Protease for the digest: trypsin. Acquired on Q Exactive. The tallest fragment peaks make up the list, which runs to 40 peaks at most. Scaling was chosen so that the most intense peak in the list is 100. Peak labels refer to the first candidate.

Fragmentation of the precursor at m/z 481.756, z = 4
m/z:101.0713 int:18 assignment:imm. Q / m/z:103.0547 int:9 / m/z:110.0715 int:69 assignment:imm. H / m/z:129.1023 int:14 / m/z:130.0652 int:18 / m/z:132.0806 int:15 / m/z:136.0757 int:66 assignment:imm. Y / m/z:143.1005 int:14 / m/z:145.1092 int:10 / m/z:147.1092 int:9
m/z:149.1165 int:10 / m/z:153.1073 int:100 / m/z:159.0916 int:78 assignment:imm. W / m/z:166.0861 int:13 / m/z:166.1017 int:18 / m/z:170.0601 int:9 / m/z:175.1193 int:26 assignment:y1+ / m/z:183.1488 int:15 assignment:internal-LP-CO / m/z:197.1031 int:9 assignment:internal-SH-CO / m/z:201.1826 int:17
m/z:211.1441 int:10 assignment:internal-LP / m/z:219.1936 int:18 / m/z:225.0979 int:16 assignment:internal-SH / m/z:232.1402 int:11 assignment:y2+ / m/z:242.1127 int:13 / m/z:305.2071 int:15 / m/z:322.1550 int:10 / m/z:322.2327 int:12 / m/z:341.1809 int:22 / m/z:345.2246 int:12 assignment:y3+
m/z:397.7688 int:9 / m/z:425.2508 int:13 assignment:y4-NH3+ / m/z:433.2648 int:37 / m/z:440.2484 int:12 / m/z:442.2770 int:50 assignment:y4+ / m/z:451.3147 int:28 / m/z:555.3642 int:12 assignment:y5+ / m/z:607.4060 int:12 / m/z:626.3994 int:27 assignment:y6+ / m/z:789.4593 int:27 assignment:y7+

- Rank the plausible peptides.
  (+304.21)-QWYESHYALPLGR
Reliability: confident